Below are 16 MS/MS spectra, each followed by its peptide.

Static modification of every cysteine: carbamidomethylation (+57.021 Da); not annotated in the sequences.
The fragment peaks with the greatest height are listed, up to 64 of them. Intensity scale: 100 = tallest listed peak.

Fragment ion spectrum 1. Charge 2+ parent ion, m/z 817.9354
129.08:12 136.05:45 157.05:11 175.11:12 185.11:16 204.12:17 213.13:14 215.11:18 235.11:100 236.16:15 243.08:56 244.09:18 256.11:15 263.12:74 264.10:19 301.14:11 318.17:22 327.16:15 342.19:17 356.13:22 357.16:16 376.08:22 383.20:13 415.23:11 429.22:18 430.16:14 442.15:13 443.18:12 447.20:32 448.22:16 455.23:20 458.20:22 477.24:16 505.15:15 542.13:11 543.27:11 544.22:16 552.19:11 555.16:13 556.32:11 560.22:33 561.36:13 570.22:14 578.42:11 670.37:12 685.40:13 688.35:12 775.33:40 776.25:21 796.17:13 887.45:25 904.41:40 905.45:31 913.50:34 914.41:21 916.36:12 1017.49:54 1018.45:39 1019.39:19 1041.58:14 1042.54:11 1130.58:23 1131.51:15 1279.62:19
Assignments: 129.08: y1-H2O, 204.12: y2, 235.11: a2, 263.12: b2, 301.14: y3-NH3, 318.17: y3, 376.08: b3, 429.22: y4-H2O, 447.20: y4, 477.24: a4, 505.15: b4, 543.27: y5-NH3, 560.22: y5, 561.36: y5+i, 670.37: y6-H2O, 688.35: y6, 775.33: y7, 776.25: y7+i, 904.41: y8, 1017.49: y9, 1018.45: y9+i, 1130.58: y10, 1131.51: y10+i
Sequences that fit:
#1 YVLEILESQIENGK 99%
Mods: none; Precursor error: -0.0 ppm; Matched intensity: 47%; Cleavages seen: 11 of 13; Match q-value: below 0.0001

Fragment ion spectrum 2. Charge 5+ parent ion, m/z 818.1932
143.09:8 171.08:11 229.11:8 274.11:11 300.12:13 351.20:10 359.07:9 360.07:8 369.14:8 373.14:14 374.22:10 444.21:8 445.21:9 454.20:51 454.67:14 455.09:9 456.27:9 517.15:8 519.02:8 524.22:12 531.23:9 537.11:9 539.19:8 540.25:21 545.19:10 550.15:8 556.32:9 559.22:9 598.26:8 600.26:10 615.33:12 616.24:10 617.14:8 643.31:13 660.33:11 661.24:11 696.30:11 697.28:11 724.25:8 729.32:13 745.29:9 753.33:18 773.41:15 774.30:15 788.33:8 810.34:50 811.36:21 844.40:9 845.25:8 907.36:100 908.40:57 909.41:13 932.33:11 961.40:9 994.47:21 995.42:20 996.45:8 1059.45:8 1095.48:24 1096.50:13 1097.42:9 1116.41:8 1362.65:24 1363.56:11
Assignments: 229.11: b2, 300.12: b3, 454.20: y9^2, 539.19: y11-H2O^2, 540.25: y4, 643.31: b6-NH3, 660.33: b6, 696.30: y6, 753.33: y7, 773.41: b7, 788.33: b15^2, 810.34: y8, 811.36: y8+i, 844.40: b8, 907.36: y9, 908.40: y9+i, 994.47: y10, 1095.48: y11, 1096.50: y11+i, 1116.41: b11, 1362.65: y14
Sequences that fit:
#1 LDAVNFIASNASCIVSDAVAGICCESPGLTSPGGGVYTTR 90%
Mods: only the fixed ones; Precursor error: +4.0 ppm; Matched intensity: 54%; Cleavages seen: 15 of 39; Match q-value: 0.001

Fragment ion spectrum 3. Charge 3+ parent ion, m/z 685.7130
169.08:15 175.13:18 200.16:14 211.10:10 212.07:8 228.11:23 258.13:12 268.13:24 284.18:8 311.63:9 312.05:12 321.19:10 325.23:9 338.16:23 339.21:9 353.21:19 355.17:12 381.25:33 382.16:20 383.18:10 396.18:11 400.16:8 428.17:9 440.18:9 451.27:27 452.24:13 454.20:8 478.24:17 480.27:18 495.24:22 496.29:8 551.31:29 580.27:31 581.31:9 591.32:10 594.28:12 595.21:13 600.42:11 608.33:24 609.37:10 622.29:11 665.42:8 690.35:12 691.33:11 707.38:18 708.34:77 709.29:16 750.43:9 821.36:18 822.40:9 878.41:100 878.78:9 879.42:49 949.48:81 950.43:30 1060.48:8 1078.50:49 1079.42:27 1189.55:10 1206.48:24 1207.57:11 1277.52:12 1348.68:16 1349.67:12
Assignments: 175.13: y1, 200.16: a2, 211.10: b2-NH3, 228.11: b2, 325.23: b3, 338.16: y2, 396.18: b4, 451.27: y3, 478.24: b5-NH3, 480.27: b10-H2O^2, 495.24: b5, 496.29: b5+i, 580.27: y4, 581.31: y4+i, 591.32: b6-NH3, 608.33: b6, 609.37: b6+i, 665.42: b14-H2O^2, 690.35: y5-H2O or b7-NH3, 707.38: b7, 708.34: y5, 709.29: y5+i, 750.43: a8, 821.36: y6, 822.40: y6+i, 878.41: y7, 949.48: y8, 950.43: y8+i, 1060.48: y9-H2O, 1078.50: y9, 1079.42: y9+i, 1189.55: y10-NH3, 1206.48: y10, 1207.57: y10+i, 1277.52: y11, 1348.68: y12, 1349.67: y12+i
Sequences that fit:
#1 INPAVLVAAQEAGIQEIYR 99%
Mods: none; Precursor error: +0.5 ppm; Matched intensity: 68%; Cleavages seen: 17 of 18; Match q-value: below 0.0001

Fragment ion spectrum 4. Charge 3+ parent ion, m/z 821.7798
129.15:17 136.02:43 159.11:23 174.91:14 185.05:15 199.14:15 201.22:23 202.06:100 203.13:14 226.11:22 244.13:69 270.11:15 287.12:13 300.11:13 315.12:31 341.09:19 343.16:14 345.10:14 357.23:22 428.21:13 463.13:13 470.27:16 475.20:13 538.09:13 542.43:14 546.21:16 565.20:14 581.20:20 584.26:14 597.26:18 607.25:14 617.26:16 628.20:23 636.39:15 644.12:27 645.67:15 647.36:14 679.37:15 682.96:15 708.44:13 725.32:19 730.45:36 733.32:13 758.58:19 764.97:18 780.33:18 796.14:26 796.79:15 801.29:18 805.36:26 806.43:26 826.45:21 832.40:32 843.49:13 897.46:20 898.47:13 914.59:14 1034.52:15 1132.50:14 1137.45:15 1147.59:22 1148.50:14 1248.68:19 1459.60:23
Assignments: 129.15: y1-H2O, 159.11: W immonium, 185.05: b2-NH3, 202.06: b2, 226.11: y2-H2O, 244.13: y2, 287.12: a3, 315.12: b3, 357.23: y3, 470.27: y4, 679.37: y13-H2O^2, 796.14: y16^2, 826.45: y8, 897.46: y9, 1147.59: y11, 1148.50: y11+i
Sequences that fit:
#1 SNIWSLTASGAEVHLAGTPTLLPK 90%
Mods: none; Precursor error: +0.3 ppm; Matched intensity: 34%; Cleavages seen: 9 of 23; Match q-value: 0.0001

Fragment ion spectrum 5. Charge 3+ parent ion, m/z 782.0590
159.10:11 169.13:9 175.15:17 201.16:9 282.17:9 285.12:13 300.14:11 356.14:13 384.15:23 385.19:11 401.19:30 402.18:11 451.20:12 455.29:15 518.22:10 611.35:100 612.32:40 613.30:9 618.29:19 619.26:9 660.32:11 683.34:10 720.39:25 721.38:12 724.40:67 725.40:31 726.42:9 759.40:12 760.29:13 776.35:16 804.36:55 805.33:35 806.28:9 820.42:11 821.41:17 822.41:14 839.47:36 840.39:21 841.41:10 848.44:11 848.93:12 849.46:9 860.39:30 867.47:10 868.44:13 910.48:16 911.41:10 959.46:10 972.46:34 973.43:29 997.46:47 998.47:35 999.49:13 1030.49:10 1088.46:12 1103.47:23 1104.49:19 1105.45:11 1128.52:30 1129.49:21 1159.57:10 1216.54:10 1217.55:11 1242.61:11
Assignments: 159.10: W immonium, 175.15: y1, 201.16: y3^2, 285.12: b2, 356.14: b3, 384.15: y3-NH3, 401.19: y3, 402.18: y3+i, 451.20: b7^2, 455.29: b4, 611.35: y5, 612.32: y5+i, 618.29: b5, 619.26: b5+i, 724.40: y6, 725.40: y6+i, 804.36: b6, 805.33: b6+i, 821.41: y7-H2O, 839.47: y7, 840.39: y7+i, 867.47: b15^2, 910.48: y8, 911.41: y8+i, 972.46: b8 or b17^2, 997.46: y9, 998.47: y9+i, 1030.49: y18^2, 1103.47: b9, 1104.49: b9+i, 1128.52: y10, 1129.49: y10+i, 1216.54: b10
Sequences that fit:
#1 FHAVYWPAMLMSADLPLPER 99%
Mods: none; Precursor error: +0.3 ppm; Matched intensity: 68%; Cleavages seen: 15 of 19; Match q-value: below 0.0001

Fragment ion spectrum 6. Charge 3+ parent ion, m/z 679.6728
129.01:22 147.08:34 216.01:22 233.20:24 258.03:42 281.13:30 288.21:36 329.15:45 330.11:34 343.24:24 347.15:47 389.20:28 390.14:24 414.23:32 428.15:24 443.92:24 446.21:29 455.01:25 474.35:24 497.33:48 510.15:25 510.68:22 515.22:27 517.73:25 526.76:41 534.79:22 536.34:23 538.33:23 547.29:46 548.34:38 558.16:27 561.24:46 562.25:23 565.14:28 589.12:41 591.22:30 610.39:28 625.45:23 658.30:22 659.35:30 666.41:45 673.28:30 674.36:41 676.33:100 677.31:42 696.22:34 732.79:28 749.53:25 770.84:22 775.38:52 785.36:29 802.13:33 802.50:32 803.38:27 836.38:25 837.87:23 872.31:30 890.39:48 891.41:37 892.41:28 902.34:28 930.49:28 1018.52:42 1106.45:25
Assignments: 129.01: y1-H2O, 147.08: y1, 281.13: b5^2, 343.24: b3, 347.15: y3, 414.23: b4, 428.15: y4-H2O, 446.21: y4, 510.68: y9^2, 547.29: y5, 561.24: b5, 562.25: b5+i, 658.30: y6-H2O, 674.36: b6, 676.33: y6, 677.31: y6+i, 775.38: y7, 785.36: b7-NH3, 802.50: b7, 872.31: y8-H2O, 890.39: y8, 1018.52: b9, 1106.45: y10
Sequences that fit:
#1 KTIAM[Oxidation]IQESEDVETVEAK 99%
Mods: oxidation on M5; Precursor error: -0.9 ppm; Matched intensity: 41%; Cleavages seen: 14 of 17; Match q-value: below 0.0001

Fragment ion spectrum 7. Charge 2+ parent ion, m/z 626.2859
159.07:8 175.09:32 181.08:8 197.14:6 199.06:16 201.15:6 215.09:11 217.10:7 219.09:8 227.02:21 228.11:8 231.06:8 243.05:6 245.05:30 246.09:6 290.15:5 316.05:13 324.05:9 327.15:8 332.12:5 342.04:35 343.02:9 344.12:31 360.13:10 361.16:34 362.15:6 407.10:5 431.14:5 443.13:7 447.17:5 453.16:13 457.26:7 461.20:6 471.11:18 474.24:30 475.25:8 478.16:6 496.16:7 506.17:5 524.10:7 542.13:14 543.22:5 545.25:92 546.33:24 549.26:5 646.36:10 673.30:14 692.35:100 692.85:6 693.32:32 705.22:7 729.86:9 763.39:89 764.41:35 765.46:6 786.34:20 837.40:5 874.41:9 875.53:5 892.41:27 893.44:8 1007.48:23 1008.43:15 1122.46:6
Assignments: 159.07: W immonium, 175.09: y1, 217.10: a2, 227.02: b2-H2O, 245.05: b2, 332.12: a3, 342.04: b3-H2O, 344.12: y2-NH3, 360.13: b3, 361.16: y2, 362.15: y2+i, 457.26: y3-NH3, 461.20: a4, 471.11: b4-H2O, 474.24: y3, 475.25: y3+i, 542.13: b5-H2O, 543.22: b5-H2O+i, 545.25: y4, 546.33: y4+i, 692.35: y5, 763.39: y6, 764.41: y6+i, 874.41: y7-H2O, 875.53: y7-H2O+i, 892.41: y7, 893.44: y7+i, 1007.48: y8, 1008.43: y8+i, 1122.46: y9
Sequences that fit:
#1 EDDEAFAIWR 99%
Mods: none; Precursor error: +0.4 ppm; Matched intensity: 71%; Cleavages seen: 9 of 9; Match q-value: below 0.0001

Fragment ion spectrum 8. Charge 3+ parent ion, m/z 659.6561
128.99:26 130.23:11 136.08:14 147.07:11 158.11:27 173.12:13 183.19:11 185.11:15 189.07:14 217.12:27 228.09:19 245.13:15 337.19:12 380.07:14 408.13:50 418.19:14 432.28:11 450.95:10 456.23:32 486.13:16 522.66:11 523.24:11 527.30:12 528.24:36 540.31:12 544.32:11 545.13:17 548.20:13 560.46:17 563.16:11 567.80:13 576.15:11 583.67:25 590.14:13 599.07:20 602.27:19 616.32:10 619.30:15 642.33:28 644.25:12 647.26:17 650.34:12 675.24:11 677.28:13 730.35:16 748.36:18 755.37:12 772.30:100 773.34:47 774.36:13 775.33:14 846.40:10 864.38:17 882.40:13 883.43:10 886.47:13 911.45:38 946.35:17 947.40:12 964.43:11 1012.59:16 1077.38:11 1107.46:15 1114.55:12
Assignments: 136.08: Y immonium, 147.07: y1, 183.19: y3^2, 189.07: a2, 217.12: b2, 432.28: b8^2, 450.95: y7^2, 528.24: y4, 619.30: b6-NH3, 675.24: y5, 755.37: y6-NH3, 772.30: y6, 773.34: y6+i, 882.40: y7-H2O, 964.43: b9, 1077.38: b10, 1114.55: y9
Sequences that fit:
#1 SEGPQHQVTLQPFYMSK 99%
Mods: none; Precursor error: +0.1 ppm; Matched intensity: 32%; Cleavages seen: 9 of 16; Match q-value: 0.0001

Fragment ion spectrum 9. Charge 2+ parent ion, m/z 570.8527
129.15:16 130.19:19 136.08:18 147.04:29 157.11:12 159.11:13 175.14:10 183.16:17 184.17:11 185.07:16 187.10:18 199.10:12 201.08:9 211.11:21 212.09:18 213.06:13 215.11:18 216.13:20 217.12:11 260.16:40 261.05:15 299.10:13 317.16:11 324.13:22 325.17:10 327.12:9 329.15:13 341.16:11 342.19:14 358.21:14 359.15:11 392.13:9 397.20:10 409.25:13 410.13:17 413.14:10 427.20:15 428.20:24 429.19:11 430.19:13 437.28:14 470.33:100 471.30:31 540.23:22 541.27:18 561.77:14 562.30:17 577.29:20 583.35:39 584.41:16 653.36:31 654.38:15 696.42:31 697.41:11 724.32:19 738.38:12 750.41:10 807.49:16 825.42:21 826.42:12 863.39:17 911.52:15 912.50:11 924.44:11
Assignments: 147.04: y1, 260.16: y2, 299.10: b3-H2O, 317.16: b3, 427.20: b4-H2O, 428.20: b4-NH3, 470.33: y4, 471.30: y4+i, 540.23: b5-H2O, 561.77: prec-H2O^2, 583.35: y5, 584.41: y5+i, 653.36: b6-H2O, 654.38: b6-H2O+i, 696.42: y6, 697.41: y6+i, 750.41: b7-H2O, 807.49: y7-NH3, 863.39: b8-H2O, 911.52: y8, 912.50: y8+i
Sequences that fit:
#1 QTSQLLPILK 99%
Mods: none; Precursor error: -0.5 ppm; Matched intensity: 45%; Cleavages seen: 7 of 9; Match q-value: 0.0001

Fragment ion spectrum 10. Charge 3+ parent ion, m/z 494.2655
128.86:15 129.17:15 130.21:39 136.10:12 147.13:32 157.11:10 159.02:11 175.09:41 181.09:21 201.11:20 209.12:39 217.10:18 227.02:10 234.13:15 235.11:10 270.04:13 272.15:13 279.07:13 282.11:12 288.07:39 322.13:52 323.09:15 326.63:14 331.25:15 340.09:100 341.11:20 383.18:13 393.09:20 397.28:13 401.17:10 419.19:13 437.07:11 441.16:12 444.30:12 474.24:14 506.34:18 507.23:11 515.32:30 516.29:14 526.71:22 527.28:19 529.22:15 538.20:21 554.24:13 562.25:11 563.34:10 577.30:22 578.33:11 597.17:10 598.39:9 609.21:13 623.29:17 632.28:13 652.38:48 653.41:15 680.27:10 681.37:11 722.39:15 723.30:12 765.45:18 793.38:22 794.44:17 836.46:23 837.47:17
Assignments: 147.13: y1, 209.12: b2-H2O, 227.02: b2, 331.25: y3, 340.09: b3-H2O, 383.18: y7^2, 401.17: a4, 419.19: y8^2 or y12^3, 444.30: y4, 515.32: y5, 526.71: y10^2, 562.25: y11^2, 652.38: y6, 653.41: y6+i, 765.45: y7, 836.46: y8
Sequences that fit:
#1 EPMASEAIHALALK 99%
Mods: none; Precursor error: -0.6 ppm; Matched intensity: 34%; Cleavages seen: 10 of 13; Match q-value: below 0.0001

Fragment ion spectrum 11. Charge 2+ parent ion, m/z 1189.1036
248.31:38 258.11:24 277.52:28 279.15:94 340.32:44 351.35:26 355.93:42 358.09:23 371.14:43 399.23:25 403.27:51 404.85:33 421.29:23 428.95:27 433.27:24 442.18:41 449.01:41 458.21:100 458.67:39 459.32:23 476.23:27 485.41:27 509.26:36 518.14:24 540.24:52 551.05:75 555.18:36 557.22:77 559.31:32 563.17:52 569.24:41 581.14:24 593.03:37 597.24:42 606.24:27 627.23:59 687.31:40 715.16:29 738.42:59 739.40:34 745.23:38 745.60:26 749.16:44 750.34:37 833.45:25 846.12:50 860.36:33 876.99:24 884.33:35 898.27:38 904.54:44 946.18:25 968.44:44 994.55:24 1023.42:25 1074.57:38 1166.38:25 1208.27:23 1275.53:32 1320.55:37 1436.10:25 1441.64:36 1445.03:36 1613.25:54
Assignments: 248.31: y2, 358.09: b3, 458.21: y4, 540.24: b5-NH3, 557.22: b5, 745.23: y7, 1320.55: y12
Sequences that fit:
#1 DIEQAINCLIDVFTSAEPITK 90%
Mods: only the fixed ones; Precursor error: +1.8 ppm; Matched intensity: 15%; Cleavages seen: 6 of 20; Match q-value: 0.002

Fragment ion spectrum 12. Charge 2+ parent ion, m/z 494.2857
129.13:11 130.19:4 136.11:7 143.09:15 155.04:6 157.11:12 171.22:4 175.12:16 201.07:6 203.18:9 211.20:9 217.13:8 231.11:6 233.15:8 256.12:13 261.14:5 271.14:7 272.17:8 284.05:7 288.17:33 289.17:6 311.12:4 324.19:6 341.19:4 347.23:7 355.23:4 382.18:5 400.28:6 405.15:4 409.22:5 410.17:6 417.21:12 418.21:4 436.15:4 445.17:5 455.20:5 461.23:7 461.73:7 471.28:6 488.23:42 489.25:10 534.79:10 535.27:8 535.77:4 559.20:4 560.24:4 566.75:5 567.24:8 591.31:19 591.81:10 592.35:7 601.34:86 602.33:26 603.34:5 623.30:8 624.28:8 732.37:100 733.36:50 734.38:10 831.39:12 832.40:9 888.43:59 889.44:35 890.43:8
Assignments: 129.13: a2, 157.11: b2, 175.12: y1, 256.12: b3, 271.14: y2-NH3, 288.17: y2, 400.28: y3-NH3, 417.21: y3, 418.21: y3+i, 471.28: y4-NH3, 488.23: y4, 489.25: y4+i, 601.34: y5, 602.33: y5+i, 732.37: y6, 733.36: y6+i, 831.39: y7, 888.43: y8, 889.44: y8+i
Sequences that fit:
#1 VGVMLAELR 99%
Mods: none; Precursor error: -1.5 ppm; Matched intensity: 64%; Cleavages seen: 8 of 8; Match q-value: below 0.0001

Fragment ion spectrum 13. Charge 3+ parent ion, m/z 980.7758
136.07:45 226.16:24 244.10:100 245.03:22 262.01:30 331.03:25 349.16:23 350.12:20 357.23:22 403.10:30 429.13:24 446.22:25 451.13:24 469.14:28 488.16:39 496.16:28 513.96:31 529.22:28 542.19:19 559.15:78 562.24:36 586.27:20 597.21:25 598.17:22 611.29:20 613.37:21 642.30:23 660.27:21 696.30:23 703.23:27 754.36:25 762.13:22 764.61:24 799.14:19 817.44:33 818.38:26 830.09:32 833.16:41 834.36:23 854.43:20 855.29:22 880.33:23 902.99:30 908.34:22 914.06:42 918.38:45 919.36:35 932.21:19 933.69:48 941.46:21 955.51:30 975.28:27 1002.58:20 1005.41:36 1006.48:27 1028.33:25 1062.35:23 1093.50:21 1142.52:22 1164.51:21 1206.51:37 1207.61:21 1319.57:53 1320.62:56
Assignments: 136.07: Y immonium, 226.16: y2-H2O, 244.10: y2, 262.01: b2, 331.03: b3-H2O, 349.16: b3, 357.23: y3, 496.16: b4, 542.19: y5, 613.37: y6, 817.44: y8, 854.43: y16-H2O^2, 918.38: y9, 1005.41: y10, 1006.48: y10+i, 1028.33: y19^2, 1062.35: b18^2, 1164.51: b20^2, 1206.51: y12, 1207.61: y12+i
Sequences that fit:
#1 FNSFFQNQDSVEYQNSSTGM[Oxidation]AANLPK 90%
Mods: oxidation on M20; Precursor error: +0.8 ppm; Matched intensity: 33%; Cleavages seen: 12 of 25; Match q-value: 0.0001

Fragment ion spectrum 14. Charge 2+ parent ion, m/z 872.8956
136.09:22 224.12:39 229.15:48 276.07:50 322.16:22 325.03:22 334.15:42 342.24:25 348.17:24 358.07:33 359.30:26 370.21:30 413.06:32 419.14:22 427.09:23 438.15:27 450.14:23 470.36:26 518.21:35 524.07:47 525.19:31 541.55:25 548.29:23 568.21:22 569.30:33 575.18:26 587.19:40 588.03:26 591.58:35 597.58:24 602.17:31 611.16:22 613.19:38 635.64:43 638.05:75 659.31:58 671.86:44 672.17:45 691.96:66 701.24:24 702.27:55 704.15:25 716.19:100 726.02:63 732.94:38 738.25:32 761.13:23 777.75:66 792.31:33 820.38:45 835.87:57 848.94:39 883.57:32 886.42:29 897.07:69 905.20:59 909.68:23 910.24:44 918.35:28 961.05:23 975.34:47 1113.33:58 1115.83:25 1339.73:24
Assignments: 136.09: Y immonium, 229.15: b2, 322.16: y2, 358.07: b3, 761.13: b6-NH3, 820.38: y7
Sequences that fit:
#1 LDEQEYM[Oxidation]EGQIAFR 90%
Mods: oxidation on M7; Precursor error: -0.4 ppm; Matched intensity: 8%; Cleavages seen: 4 of 13; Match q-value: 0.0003

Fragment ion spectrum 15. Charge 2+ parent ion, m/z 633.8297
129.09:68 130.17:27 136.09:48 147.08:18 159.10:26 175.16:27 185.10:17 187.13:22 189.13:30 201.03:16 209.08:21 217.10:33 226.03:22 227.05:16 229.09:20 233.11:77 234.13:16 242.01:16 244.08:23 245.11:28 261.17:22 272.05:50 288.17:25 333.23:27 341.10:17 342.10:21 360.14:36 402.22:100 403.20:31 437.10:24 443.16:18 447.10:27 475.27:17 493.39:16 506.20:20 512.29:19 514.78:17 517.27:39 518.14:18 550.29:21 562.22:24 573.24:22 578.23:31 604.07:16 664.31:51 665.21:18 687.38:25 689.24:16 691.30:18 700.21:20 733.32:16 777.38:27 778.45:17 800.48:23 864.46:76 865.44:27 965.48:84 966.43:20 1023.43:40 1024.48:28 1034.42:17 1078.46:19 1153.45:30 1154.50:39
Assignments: 129.09: y1-H2O, 147.08: y1, 159.10: W immonium, 226.03: b2-H2O, 244.08: b2, 333.23: y2, 341.10: b3, 512.29: y8^2, 517.27: y4, 518.14: y4+i, 664.31: y5, 665.21: y5+i, 733.32: b6-NH3, 1023.43: y8, 1024.48: y8+i
Sequences that fit:
#1 KDPFDFALWK 99%
Mods: none; Precursor error: +0.3 ppm; Matched intensity: 23%; Cleavages seen: 6 of 9; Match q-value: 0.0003

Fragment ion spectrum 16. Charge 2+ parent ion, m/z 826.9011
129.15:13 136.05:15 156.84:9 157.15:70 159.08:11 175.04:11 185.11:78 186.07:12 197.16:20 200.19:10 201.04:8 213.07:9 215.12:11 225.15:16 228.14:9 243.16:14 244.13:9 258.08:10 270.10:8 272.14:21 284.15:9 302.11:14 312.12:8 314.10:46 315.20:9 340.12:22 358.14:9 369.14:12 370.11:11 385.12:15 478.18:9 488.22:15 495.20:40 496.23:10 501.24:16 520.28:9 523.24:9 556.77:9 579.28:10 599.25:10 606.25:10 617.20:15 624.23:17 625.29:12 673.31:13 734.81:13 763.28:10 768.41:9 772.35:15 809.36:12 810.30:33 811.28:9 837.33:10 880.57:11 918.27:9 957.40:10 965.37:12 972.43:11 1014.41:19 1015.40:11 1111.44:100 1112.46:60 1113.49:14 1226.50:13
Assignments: 136.05: Y immonium, 157.15: a2, 159.08: W immonium, 185.11: b2, 258.08: y2-NH3, 314.10: b3, 478.18: y4-NH3, 495.20: y4, 496.23: y4+i, 606.25: y5-H2O, 624.23: y5, 734.81: y12^2, 810.30: y6, 811.28: y6+i, 957.40: y7, 1014.41: y8, 1015.40: y8+i, 1111.44: y9, 1112.46: y9+i, 1226.50: y10
Sequences that fit:
#1 AIEIDPGFWEGYQK 99%
Mods: none; Precursor error: -0.3 ppm; Matched intensity: 53%; Cleavages seen: 9 of 13; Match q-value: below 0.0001

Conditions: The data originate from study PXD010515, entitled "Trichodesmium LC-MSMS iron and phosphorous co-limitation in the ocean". The material is from Trichodesmium erythraeum IMS101. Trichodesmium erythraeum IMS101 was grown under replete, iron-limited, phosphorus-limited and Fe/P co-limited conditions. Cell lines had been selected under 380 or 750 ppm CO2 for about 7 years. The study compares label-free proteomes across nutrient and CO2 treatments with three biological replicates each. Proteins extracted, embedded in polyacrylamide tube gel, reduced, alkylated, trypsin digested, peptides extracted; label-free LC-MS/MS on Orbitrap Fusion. Experimental condition: strain: IMS101. enzyme=trypsin. Data acquired on Orbitrap Fusion. Fragment tolerance: 0.5 m/z.